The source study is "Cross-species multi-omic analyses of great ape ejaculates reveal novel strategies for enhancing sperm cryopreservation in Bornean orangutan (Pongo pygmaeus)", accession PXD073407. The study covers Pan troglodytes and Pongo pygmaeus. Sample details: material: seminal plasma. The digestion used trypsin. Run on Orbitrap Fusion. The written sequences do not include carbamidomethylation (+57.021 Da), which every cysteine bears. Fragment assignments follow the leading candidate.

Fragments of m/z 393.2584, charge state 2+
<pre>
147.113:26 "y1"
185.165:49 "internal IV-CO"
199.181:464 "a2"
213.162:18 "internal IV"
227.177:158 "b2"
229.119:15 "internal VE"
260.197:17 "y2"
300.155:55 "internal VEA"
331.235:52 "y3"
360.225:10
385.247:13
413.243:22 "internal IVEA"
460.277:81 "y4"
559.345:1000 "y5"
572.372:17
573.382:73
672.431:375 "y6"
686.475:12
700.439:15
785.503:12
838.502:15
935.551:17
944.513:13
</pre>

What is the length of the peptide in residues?
7 residues in total.

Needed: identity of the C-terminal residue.
K = lysine.

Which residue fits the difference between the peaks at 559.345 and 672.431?
For a gap of 113.086, the match is leucine or isoleucine (L/I), with residue mass 113.084.

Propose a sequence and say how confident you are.
IIVEALK
Assignment confidence: very strong
Other contenders: none in contention

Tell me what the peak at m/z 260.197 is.
Assignment for m/z 260.197: y2, i.e. the last 2 residues (LK), charge 1+.

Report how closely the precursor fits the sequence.
Using the theoretical m/z of 393.2602, one obtains an error of -4.6 ppm.